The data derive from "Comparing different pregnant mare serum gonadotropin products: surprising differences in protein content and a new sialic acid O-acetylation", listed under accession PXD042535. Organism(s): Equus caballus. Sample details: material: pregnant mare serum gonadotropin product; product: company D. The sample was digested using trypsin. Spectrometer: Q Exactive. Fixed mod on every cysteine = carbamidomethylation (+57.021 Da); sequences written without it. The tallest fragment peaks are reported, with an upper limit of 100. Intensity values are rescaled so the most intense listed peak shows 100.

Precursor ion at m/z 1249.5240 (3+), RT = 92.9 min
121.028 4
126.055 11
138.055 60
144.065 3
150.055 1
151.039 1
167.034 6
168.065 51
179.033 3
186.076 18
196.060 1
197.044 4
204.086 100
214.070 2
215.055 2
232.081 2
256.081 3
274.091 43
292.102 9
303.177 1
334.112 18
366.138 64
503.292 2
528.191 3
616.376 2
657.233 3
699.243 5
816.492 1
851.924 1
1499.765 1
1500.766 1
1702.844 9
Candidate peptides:
* CVYN(+2245.80)FSILTVQR selected as M+1: 90%
Modified residues: an N-glycan of composition HexNAc5Hex4NeuAc2 on N4
Share of listed intensity explained: 86%
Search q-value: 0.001
Protein: Lipocalin/cytosolic fatty-acid binding domain-containing protein (LOC100050100, A0A9L0RPN5)
Protein positions: 90-101
Observed mass: 3745.550 Da (M+1 peak)
What each peak is:
- 204.086: HexNAc
- 366.138: HexHexNAc
- 138.055: HexNAc fragment
- 168.065: HexNAc-2H2O
- 274.091: NeuAc-H2O
- 186.076: HexNAc-H2O
- 292.102: NeuAc
- 1702.844: Y1
- 144.065: HexNAc fragment
- 657.233: HexHexNAcNeuAc
- 528.191: Hex2HexNAc
- 616.376: y5
- 503.292: y4
- 1500.766: Y0 13C
- 1499.765: Y0
- 851.924: Y1++
- 816.492: y7
- 303.177: y2